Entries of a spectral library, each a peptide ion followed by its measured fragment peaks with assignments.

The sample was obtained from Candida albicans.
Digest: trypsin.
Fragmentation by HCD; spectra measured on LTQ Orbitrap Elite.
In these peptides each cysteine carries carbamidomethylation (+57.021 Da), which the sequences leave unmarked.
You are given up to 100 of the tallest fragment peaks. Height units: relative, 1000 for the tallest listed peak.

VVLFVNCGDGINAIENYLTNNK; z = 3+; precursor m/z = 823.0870
mass = 101.072 abundance = 248
mass = 102.056 abundance = 133 id = imm E
mass = 104.054 abundance = 104
mass = 110.072 abundance = 337
mass = 120.082 abundance = 1000 id = imm F
mass = 126.056 abundance = 79
mass = 129.067 abundance = 107
mass = 129.103 abundance = 493 id = y1-H2O
mass = 130.087 abundance = 161 id = y1-NH3
mass = 133.044 abundance = 97 id = imm C(cam)
mass = 136.077 abundance = 852 id = imm Y
mass = 141.067 abundance = 81
mass = 141.103 abundance = 82
mass = 143.119 abundance = 124
mass = 147.114 abundance = 355 id = y1
mass = 155.082 abundance = 102
mass = 158.094 abundance = 141
mass = 159.093 abundance = 237
mass = 169.098 abundance = 115
mass = 171.150 abundance = 301 id = a2
mass = 173.130 abundance = 165
mass = 175.120 abundance = 176
mass = 183.115 abundance = 86
mass = 183.151 abundance = 201
mass = 185.166 abundance = 91
mass = 186.089 abundance = 108
mass = 186.126 abundance = 78
mass = 187.145 abundance = 210
mass = 198.088 abundance = 82
mass = 199.146 abundance = 439 id = b2
mass = 199.182 abundance = 208
mass = 200.105 abundance = 79
mass = 201.125 abundance = 191
mass = 205.099 abundance = 109
mass = 209.142 abundance = 260
mass = 211.145 abundance = 135
mass = 213.161 abundance = 112
mass = 214.119 abundance = 78
mass = 215.141 abundance = 167
mass = 216.099 abundance = 104
mass = 226.120 abundance = 173
mass = 227.176 abundance = 133
mass = 228.136 abundance = 220
mass = 229.121 abundance = 87
mass = 230.115 abundance = 191 id = y4-NH3(2+)
mass = 233.166 abundance = 211
mass = 237.136 abundance = 182
mass = 240.136 abundance = 90
mass = 242.151 abundance = 114
mass = 243.135 abundance = 120
mass = 244.094 abundance = 162
mass = 244.131 abundance = 176 id = y2-NH3
mass = 245.079 abundance = 78
mass = 246.182 abundance = 81
mass = 249.160 abundance = 110
mass = 261.159 abundance = 324 id = y2
mass = 278.154 abundance = 78
mass = 299.172 abundance = 116 id = internal-INA
mass = 312.230 abundance = 204 id = b3
mass = 315.132 abundance = 161
mass = 343.200 abundance = 109
mass = 357.178 abundance = 79 id = internal-IEN
mass = 375.201 abundance = 152 id = y3
mass = 383.195 abundance = 120
mass = 428.216 abundance = 141 id = internal-NAIE
mass = 431.302 abundance = 80 id = a4
mass = 456.283 abundance = 79
mass = 457.194 abundance = 313
mass = 459.301 abundance = 128 id = b4
mass = 475.286 abundance = 95
mass = 476.247 abundance = 269 id = y4
mass = 477.257 abundance = 104
mass = 589.331 abundance = 148 id = y5
mass = 604.260 abundance = 85
mass = 711.332 abundance = 97
mass = 716.392 abundance = 227
mass = 764.933 abundance = 100
mass = 765.418 abundance = 216
mass = 779.419 abundance = 83
mass = 814.462 abundance = 82
mass = 866.442 abundance = 104 id = y7
mass = 944.549 abundance = 279
mass = 995.481 abundance = 206 id = y8
mass = 1019.558 abundance = 139
mass = 1020.568 abundance = 176
mass = 1043.610 abundance = 98
mass = 1062.515 abundance = 81
mass = 1075.544 abundance = 86
mass = 1076.595 abundance = 273
mass = 1091.564 abundance = 93 id = y9-NH3
mass = 1108.556 abundance = 96 id = y9
mass = 1109.601 abundance = 96
mass = 1110.572 abundance = 102
mass = 1119.635 abundance = 138
mass = 1189.670 abundance = 83
mass = 1190.682 abundance = 87
mass = 1317.730 abundance = 78
mass = 1409.731 abundance = 120
mass = 1418.787 abundance = 82
mass = 1432.769 abundance = 160
Est. probability: 0.99

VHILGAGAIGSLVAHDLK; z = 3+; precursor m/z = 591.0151
mass = 101.072 abundance = 141
mass = 102.056 abundance = 224
mass = 110.072 abundance = 885 id = imm H
mass = 120.082 abundance = 666
mass = 129.103 abundance = 619 id = y1-H2O
mass = 130.087 abundance = 259 id = y1-NH3
mass = 136.077 abundance = 415
mass = 143.119 abundance = 131
mass = 147.114 abundance = 483 id = y1
mass = 155.119 abundance = 103
mass = 157.135 abundance = 142
mass = 159.093 abundance = 102
mass = 166.062 abundance = 339
mass = 171.114 abundance = 179
mass = 171.150 abundance = 205
mass = 173.093 abundance = 94
mass = 173.130 abundance = 516
mass = 175.120 abundance = 457
mass = 183.114 abundance = 154
mass = 183.150 abundance = 191
mass = 185.131 abundance = 95
mass = 185.166 abundance = 1000
mass = 187.145 abundance = 203
mass = 197.130 abundance = 133
mass = 199.145 abundance = 162
mass = 199.182 abundance = 337
mass = 201.125 abundance = 385
mass = 203.122 abundance = 301
mass = 209.142 abundance = 141 id = a2
mass = 211.146 abundance = 142
mass = 213.161 abundance = 295
mass = 215.140 abundance = 247
mass = 216.099 abundance = 122
mass = 220.109 abundance = 230
mass = 223.158 abundance = 95
mass = 227.177 abundance = 128
mass = 228.135 abundance = 145
mass = 231.117 abundance = 396
mass = 237.136 abundance = 954 id = b2
mass = 240.136 abundance = 361
mass = 242.153 abundance = 104 id = internal-LGA
mass = 247.112 abundance = 140
mass = 249.124 abundance = 91
mass = 251.151 abundance = 174
mass = 253.096 abundance = 171
mass = 257.127 abundance = 104 id = internal-GAGA
mass = 260.198 abundance = 310 id = y2
mass = 272.125 abundance = 214
mass = 288.205 abundance = 972
mass = 299.174 abundance = 94 id = internal-LGAG
mass = 324.132 abundance = 134 id = internal-AHD
mass = 325.226 abundance = 90
mass = 326.171 abundance = 93
mass = 343.163 abundance = 133
mass = 350.221 abundance = 377 id = b3
mass = 370.212 abundance = 94
mass = 375.228 abundance = 128 id = y3
mass = 410.244 abundance = 105
mass = 512.286 abundance = 240 id = y4
mass = 513.354 abundance = 121
mass = 525.242 abundance = 114
mass = 536.283 abundance = 138
mass = 583.325 abundance = 330 id = y5
mass = 593.333 abundance = 136
mass = 602.356 abundance = 108
mass = 615.390 abundance = 161
mass = 627.328 abundance = 117
mass = 636.354 abundance = 89
mass = 638.328 abundance = 244
mass = 639.360 abundance = 109
mass = 645.360 abundance = 104
mass = 648.386 abundance = 285 id = b7
mass = 664.347 abundance = 132
mass = 679.390 abundance = 124
mass = 680.342 abundance = 94
mass = 682.395 abundance = 286 id = y6
mass = 703.420 abundance = 147
mass = 719.423 abundance = 522 id = b8
mass = 728.360 abundance = 228
mass = 728.490 abundance = 176
mass = 763.414 abundance = 96
mass = 774.453 abundance = 115
mass = 777.914 abundance = 149
mass = 778.421 abundance = 185
mass = 793.433 abundance = 157
mass = 795.477 abundance = 113 id = y7
mass = 812.492 abundance = 136
mass = 813.485 abundance = 97
mass = 826.465 abundance = 116
mass = 831.472 abundance = 481
mass = 841.443 abundance = 101
mass = 841.557 abundance = 154
mass = 850.519 abundance = 100
mass = 865.485 abundance = 96 id = y8-NH3
mass = 882.511 abundance = 122 id = y8
mass = 912.499 abundance = 162
mass = 939.531 abundance = 460 id = y9
mass = 955.496 abundance = 99
mass = 978.616 abundance = 152
mass = 979.569 abundance = 100
Est. probability: 0.99

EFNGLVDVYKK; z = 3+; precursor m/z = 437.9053
mass = 102.056 abundance = 90 id = a1
mass = 103.055 abundance = 30
mass = 104.054 abundance = 23
mass = 110.072 abundance = 141
mass = 119.050 abundance = 26
mass = 120.082 abundance = 1000 id = imm F
mass = 127.051 abundance = 45
mass = 129.103 abundance = 570 id = y1-H2O
mass = 130.087 abundance = 122 id = y1-NH3
mass = 131.082 abundance = 25
mass = 132.082 abundance = 30
mass = 133.044 abundance = 63
mass = 136.076 abundance = 453 id = imm Y
mass = 141.066 abundance = 19
mass = 143.082 abundance = 23
mass = 143.119 abundance = 187 id = internal-GL-CO
mass = 144.077 abundance = 52 id = internal-NG-CO
mass = 147.114 abundance = 171 id = y1
mass = 158.093 abundance = 42
mass = 159.077 abundance = 46
mass = 159.093 abundance = 20
mass = 159.113 abundance = 30
mass = 166.087 abundance = 48
mass = 169.098 abundance = 20
mass = 171.114 abundance = 81 id = internal-GL
mass = 172.073 abundance = 162 id = internal-NG
mass = 173.130 abundance = 49
mass = 175.120 abundance = 168
mass = 181.098 abundance = 25
mass = 183.114 abundance = 23
mass = 185.166 abundance = 45 id = internal-LV-CO
mass = 186.092 abundance = 125
mass = 187.109 abundance = 88 id = internal-VD-CO
mass = 199.182 abundance = 25
mass = 200.140 abundance = 35
mass = 201.125 abundance = 40
mass = 204.103 abundance = 24
mass = 207.114 abundance = 23
mass = 209.093 abundance = 19
mass = 213.161 abundance = 20 id = internal-LV
mass = 215.104 abundance = 101 id = internal-VD
mass = 215.138 abundance = 30
mass = 217.099 abundance = 20
mass = 223.109 abundance = 38
mass = 226.120 abundance = 20
mass = 231.114 abundance = 578
mass = 235.109 abundance = 20
mass = 240.136 abundance = 126
mass = 247.146 abundance = 21
mass = 249.125 abundance = 164 id = a2
mass = 249.161 abundance = 58
mass = 254.151 abundance = 119
mass = 257.199 abundance = 32 id = y2-H2O
mass = 259.109 abundance = 84 id = b2-H2O
mass = 260.199 abundance = 28
mass = 262.119 abundance = 48 id = internal-FN
mass = 268.131 abundance = 56
mass = 269.174 abundance = 28 id = y4(2+)
mass = 272.135 abundance = 28
mass = 272.164 abundance = 24
mass = 275.209 abundance = 162 id = y2
mass = 277.121 abundance = 21 id = b2
mass = 279.172 abundance = 101
mass = 285.158 abundance = 76 id = internal-NGL
mass = 292.167 abundance = 186 id = internal-YK
mass = 299.177 abundance = 29
mass = 310.179 abundance = 33
mass = 314.172 abundance = 63 id = internal-VDV
mass = 319.142 abundance = 20 id = internal-FNG
mass = 326.689 abundance = 27 id = y5(2+)
mass = 328.132 abundance = 29
mass = 334.189 abundance = 23
mass = 367.202 abundance = 21
mass = 371.244 abundance = 20
mass = 373.152 abundance = 95 id = b3-H2O
mass = 376.224 abundance = 88 id = y6(2+)
mass = 378.168 abundance = 22 id = internal-DVY
mass = 385.214 abundance = 18 id = internal-GLVD
mass = 387.205 abundance = 44
mass = 420.210 abundance = 31
mass = 430.175 abundance = 74 id = b4-H2O
mass = 436.233 abundance = 142
mass = 445.254 abundance = 18
mass = 448.184 abundance = 22 id = b4
mass = 461.277 abundance = 27 id = y8(2+)
mass = 492.243 abundance = 21
mass = 498.238 abundance = 67
mass = 509.786 abundance = 33 id = y9-NH3(2+)
mass = 537.343 abundance = 117 id = y4
mass = 557.379 abundance = 27
mass = 602.397 abundance = 22
mass = 634.359 abundance = 21 id = y5-H2O
mass = 645.338 abundance = 21
mass = 652.371 abundance = 278 id = y5
mass = 658.372 abundance = 20
mass = 678.324 abundance = 36
mass = 733.433 abundance = 21 id = y6-H2O
mass = 751.440 abundance = 194 id = y6
mass = 761.424 abundance = 21
mass = 921.551 abundance = 23 id = y8
Est. probability: 0.99